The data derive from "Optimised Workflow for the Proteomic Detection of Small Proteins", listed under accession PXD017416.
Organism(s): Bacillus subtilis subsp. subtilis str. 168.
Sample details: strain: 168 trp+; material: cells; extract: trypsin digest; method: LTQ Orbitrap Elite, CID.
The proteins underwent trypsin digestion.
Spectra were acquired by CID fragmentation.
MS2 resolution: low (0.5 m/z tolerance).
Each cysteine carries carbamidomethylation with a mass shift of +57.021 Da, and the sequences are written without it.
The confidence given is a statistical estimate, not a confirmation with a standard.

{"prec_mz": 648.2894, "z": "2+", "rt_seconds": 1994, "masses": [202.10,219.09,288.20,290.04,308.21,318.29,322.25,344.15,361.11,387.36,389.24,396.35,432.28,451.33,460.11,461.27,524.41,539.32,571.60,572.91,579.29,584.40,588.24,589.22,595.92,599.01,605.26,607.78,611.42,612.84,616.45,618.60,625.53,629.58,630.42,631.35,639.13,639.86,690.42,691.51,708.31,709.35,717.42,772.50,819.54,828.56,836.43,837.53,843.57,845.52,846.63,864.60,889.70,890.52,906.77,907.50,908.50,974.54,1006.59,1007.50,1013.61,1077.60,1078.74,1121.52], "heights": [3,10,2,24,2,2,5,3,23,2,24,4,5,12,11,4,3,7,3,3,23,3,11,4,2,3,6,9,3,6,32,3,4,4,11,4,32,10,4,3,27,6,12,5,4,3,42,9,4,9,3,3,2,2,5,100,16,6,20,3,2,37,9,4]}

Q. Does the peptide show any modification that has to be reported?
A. Yes - oxidation on M2 and oxidation on M10.

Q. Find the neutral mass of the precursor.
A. (m/z − 1.00728) × 2 = 1294.564 Da.

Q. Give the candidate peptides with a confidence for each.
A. AM[Oxidation]AVAQEQEM[Oxidation]R
Estimated probability: 0.99

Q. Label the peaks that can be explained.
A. 219.09: b2, 290.04: b3, 322.25: y2, 361.11: a4, 389.24: b4, 432.28: a5, 451.33: y3, 460.11: b5, 461.27: b5 iso1, 539.32: y9++, 579.29: y4, 588.24: b6, 589.22: b6 iso1, 612.84: y10++, 639.13: prec-H2O++, 690.42: y5-H2O, 708.31: y5, 709.35: y5 iso1, 717.42: b7, 828.56: b8-NH3, 836.43: y6, 837.53: y6 iso1, 845.52: b8, 846.63: b8 iso1, 890.52: y7-NH3, 907.50: y7, 908.50: y7 iso1, 974.54: b9, 1006.59: y8, 1007.50: y8 iso1, 1077.60: y9, 1078.74: y9 iso1, 1121.52: b10

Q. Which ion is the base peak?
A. It is y7 at m/z 907.50: the last 7 residues (AQEQEMR), charge 1+.

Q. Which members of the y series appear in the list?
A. y2, y3, y4, y5, y6, y7, y8, y9 and y10.

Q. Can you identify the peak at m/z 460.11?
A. m/z 460.11 is b5: the first 5 residues (AMAVA), charge 1+.

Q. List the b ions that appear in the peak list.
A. b2, b3, b4, b5, b6, b7, b8, b9 and b10.